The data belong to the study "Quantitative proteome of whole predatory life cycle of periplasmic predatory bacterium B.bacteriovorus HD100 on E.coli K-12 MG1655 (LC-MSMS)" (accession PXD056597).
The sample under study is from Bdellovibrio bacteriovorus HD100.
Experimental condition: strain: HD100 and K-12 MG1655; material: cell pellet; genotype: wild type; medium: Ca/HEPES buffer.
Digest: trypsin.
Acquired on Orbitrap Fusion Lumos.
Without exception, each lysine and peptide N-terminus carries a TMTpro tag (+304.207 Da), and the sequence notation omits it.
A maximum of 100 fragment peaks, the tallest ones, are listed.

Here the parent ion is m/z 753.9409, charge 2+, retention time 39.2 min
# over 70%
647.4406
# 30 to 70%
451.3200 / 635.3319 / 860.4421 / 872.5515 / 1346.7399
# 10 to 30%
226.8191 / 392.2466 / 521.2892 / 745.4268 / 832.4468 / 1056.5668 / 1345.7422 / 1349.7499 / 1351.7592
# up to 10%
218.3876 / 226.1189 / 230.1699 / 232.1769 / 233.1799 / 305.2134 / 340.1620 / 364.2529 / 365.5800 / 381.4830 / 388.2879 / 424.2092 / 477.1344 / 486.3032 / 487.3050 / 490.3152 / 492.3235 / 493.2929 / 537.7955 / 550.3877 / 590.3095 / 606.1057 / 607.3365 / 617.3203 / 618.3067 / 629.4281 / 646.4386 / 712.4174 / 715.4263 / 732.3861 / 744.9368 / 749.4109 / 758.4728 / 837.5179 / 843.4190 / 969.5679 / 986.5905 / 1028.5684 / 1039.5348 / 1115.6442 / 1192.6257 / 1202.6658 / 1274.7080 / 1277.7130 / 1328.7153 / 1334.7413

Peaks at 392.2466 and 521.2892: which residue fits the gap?
Gap of 129.0426 observed, consistent with residue mass 129.0426 for glutamate (E).

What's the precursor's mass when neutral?
1505.867 Da, which is the difference m/z − 1.00728 multiplied by 2.

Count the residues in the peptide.
8 amino acid residues.

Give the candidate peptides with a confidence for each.
SENPQPVK (confident)

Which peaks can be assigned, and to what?
internal PQ (226.1189), intact tag (305.2134), internal NPQ (340.1620), a1 (364.2529), b1 (392.2466), y1 (451.3200), a2 (493.2929), b2 (521.2892), y2 (550.3877), a3 (607.3365), b3-H2O (617.3203), b3-NH3 (618.3067), y3-H2O (629.4281), b3 (635.3319), y3 (647.4406), b4 (732.3861), parent-H2O 2+ (744.9368), parent-NH3 2+ (745.4268), y4-NH3 (758.4728), a5 (832.4468), b5-NH3 (843.4190), b5 (860.4421), y5 (872.5515), y6-NH3 (969.5679), y6 (986.5905), a7 (1028.5684), b7-NH3 (1039.5348), b7 (1056.5668), y7 (1115.6442)

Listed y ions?
y1, y2, y3, y5, y6 and y7.

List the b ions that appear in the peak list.
b1, b2, b3, b4, b5 and b7.